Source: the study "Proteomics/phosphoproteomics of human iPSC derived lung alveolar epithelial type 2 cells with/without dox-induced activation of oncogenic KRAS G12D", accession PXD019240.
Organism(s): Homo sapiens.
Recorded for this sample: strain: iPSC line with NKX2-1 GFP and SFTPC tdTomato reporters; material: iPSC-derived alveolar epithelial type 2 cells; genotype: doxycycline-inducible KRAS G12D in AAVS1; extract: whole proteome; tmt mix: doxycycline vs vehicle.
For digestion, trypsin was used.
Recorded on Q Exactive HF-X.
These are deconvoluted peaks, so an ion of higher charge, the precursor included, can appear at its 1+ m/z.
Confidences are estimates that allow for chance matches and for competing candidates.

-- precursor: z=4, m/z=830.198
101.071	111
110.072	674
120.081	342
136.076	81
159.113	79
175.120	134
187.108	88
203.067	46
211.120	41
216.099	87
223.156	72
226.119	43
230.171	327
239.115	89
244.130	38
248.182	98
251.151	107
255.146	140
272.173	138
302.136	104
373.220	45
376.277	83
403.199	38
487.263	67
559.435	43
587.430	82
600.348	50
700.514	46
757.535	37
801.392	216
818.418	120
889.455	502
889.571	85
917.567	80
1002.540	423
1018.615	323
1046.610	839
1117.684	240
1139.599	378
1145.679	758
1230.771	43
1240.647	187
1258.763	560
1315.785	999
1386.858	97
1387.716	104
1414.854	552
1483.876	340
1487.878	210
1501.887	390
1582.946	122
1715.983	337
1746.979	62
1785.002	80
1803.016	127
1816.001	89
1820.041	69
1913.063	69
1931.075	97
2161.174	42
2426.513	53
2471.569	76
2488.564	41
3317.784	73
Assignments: {"imm. Q": 101.071, "imm. H": 110.072, "imm. F": 120.081, "internal VS-CO": 159.113, "y1": 175.120, "internal VS": 187.108, "internal DS": 203.067, "internal TH-CO": 211.120, "internal SQ": 216.099, "internal HL-CO": 223.156, "internal GVS-H2O": 226.119, "whole tag": 230.171, "internal TH": 239.115, "internal GVS": 244.130, "internal HL": 251.151, "y2-NH3": 255.146, "y2": 272.173, "internal SVD": 302.136, "y3": 373.220, "internal LAW[Dioxidation]": 403.199, "y4": 487.263, "a1": 559.435, "b1": 587.430, "y5": 600.348, "b2": 700.514, "b3": 757.535, "y6-NH3": 801.392, "y6": 818.418, "y7": 889.455, "a4": 889.571, "b4": 917.567, "y8": 1002.540, "a5": 1018.615, "b5": 1046.610, "a6": 1117.684, "y9": 1139.599, "b6": 1145.679, "a7": 1230.771, "y10": 1240.647, "b7": 1258.763, "b8": 1315.785, "a9": 1386.858, "y11": 1387.716, "b9": 1414.854, "b10-H2O": 1483.876, "b10": 1501.887, "b11-H2O": 1582.946, "b12": 1715.983, "b13-H2O": 1785.002, "b13": 1803.016, "b14-H2O": 1913.063, "b14": 1931.075, "b16-H2O": 2161.174, "precursor": 3317.784}
Match: [TMT6plex]-K[TMT6plex]LGC[Carbamidomethyl]EVLGVSVDSQFTHLAW[Dioxidation]INTPR (0.90)
Elemental formula: C142[13C]8H239N37[15N]2O43S; Intensity explained: 93%; Bond coverage: 23 of 24; Species: Homo sapiens; Precursor neutral mass: 3316.763 Da; Stretches of unproven order: V11-D12